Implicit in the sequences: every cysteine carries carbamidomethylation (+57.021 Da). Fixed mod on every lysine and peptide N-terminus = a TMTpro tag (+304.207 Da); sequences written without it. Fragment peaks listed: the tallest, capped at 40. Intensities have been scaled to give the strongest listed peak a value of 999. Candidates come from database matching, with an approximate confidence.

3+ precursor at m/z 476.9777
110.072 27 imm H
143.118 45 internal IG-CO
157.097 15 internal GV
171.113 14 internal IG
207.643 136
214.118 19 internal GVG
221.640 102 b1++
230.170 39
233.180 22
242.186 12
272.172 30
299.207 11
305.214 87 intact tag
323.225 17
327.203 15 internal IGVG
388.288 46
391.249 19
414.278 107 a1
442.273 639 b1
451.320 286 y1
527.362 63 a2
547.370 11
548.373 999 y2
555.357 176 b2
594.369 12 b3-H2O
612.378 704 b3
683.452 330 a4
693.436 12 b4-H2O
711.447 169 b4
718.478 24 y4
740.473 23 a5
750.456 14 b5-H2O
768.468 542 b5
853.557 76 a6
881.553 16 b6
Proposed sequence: HIGVGIPK
Match confidence: 99%
Mods: only the fixed ones
Precursor mass error: +0.2 ppm
Cleavages seen: 7 of 7
Source protein: Voltage-dependent calcium channel subunit alpha-2/delta-1 (CACNA2D1, A0A9F2WE81)
Residues: 447-454
Observed mass: 1427.911 Da
Order not fixed by the main ion series: none

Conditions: Biological source: Python bivittatus. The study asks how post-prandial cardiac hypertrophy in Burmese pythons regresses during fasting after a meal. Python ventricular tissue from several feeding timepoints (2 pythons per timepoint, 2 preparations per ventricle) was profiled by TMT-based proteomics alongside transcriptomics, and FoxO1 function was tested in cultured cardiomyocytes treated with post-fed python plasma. Recorded for this sample: material: heart ventricle tissue; mixed: pooled feeding timepoints (TMT multiplex). The sample was digested using trypsin. Measured on Q Exactive HF-X. Peaks come from MaxQuant's processed lists, in which most multiply charged fragments are given as 1+.